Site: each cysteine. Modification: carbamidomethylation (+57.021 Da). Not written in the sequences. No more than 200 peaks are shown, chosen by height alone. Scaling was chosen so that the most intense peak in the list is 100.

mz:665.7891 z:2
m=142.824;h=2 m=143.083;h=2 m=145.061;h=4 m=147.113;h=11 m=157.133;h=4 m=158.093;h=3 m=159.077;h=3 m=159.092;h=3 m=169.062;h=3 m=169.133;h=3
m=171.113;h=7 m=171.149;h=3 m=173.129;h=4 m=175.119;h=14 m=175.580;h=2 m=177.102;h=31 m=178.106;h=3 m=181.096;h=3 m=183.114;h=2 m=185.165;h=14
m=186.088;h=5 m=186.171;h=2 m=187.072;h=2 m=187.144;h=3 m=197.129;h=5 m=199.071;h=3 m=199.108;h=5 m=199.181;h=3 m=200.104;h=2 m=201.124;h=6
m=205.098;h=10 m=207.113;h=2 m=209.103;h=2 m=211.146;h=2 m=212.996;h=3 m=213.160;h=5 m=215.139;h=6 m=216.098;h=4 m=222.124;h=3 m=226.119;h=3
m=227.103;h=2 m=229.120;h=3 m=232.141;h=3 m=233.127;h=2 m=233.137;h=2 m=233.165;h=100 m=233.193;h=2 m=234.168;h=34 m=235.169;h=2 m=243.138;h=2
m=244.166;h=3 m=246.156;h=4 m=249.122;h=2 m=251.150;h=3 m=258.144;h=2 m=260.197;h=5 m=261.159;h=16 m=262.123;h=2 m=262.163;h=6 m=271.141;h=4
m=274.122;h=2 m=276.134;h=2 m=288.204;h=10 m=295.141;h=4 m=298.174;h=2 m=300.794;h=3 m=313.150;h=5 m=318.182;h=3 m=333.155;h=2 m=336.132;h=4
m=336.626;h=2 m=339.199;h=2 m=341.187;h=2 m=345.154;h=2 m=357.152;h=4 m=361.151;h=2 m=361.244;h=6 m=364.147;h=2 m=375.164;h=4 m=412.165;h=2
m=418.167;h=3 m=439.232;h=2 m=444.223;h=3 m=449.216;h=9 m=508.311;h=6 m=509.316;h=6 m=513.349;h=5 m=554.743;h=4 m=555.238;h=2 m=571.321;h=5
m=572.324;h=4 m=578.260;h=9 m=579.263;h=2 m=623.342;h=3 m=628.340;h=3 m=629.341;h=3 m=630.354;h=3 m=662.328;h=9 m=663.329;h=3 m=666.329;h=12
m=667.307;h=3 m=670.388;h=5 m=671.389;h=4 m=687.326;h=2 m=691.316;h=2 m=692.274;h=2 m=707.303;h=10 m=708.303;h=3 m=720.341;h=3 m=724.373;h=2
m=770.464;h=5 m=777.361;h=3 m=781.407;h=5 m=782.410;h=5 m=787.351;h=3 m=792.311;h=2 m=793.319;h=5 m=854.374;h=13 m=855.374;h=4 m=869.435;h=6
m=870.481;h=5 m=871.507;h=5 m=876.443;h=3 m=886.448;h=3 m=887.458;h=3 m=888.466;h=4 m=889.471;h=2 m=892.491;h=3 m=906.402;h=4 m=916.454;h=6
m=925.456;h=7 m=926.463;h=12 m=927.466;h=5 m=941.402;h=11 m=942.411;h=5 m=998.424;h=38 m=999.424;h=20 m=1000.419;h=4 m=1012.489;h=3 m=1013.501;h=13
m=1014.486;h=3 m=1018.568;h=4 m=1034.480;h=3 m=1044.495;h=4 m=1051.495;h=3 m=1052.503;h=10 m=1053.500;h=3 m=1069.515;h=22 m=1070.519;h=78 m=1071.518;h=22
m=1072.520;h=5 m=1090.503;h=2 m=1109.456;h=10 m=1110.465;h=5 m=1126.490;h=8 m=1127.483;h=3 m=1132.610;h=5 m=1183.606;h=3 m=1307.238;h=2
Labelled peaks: none made
Best match: unassigned

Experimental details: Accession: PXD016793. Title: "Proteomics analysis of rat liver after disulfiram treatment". The specimen is from Rattus norvegicus. Conditions of this sample: strain: Sprague-Dawley; material: liver; treatment: disulfiram; dose: 100 mg/kg body weight; medium: standard diet; time: 12 weeks. The protein sample was treated with trypsin for digestion. Run on Q Exactive, fragmented with HCD.